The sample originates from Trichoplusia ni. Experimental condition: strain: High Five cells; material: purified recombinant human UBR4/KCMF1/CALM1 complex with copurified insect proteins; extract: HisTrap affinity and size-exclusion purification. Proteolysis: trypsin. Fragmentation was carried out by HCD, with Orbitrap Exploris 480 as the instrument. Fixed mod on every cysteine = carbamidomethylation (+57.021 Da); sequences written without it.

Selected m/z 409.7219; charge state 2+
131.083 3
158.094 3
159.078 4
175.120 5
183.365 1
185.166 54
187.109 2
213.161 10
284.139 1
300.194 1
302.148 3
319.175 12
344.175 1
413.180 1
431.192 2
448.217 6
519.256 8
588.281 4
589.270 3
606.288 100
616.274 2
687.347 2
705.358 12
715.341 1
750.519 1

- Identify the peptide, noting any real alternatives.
  LVSAEGSR
P(correct): 99%

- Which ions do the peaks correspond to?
  131.083 -> int(SA-CO), 158.094 -> y1-NH3, 159.078 -> int(SA), 175.120 -> y1, 185.166 -> a2, 187.109 -> int(VS), 213.161 -> b2, 300.194 -> b3, 302.148 -> y3-NH3, 319.175 -> y3, 344.175 -> y7-H2O++, 431.192 -> y4-NH3, 448.217 -> y4, 519.256 -> y5, 588.281 -> y6-H2O, 606.288 -> y6, 687.347 -> y7-H2O, 705.358 -> y7

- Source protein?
  (E3-independent) E2 ubiquitin-conjugating enzyme (LOC113508721, A0A7E5X590), residues 159 to 166.

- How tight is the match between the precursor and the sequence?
  Compared with the calculated m/z (409.7220), the error amounts to -0.2 ppm.